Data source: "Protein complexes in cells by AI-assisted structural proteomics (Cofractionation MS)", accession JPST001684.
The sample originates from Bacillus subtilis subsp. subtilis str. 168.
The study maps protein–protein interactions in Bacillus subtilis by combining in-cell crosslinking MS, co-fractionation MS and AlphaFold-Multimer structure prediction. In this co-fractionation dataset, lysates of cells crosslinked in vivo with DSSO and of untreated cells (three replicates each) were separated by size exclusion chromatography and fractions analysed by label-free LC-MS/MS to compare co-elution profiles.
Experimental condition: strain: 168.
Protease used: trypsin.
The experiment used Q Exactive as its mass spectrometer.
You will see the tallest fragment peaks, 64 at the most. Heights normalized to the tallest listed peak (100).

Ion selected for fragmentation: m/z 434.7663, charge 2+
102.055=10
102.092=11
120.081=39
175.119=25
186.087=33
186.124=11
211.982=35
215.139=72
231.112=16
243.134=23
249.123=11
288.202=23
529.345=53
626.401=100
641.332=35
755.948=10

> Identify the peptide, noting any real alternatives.
IEPGAIIR (confidence 99%)

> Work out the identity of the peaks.
175.119 is y1 +R; 288.202 is y2 +I; 529.345 is y5 +GAI; 626.401 is y6 +P; 243.134 is b2 +IE; 215.139 is a2; 102.055 is imm E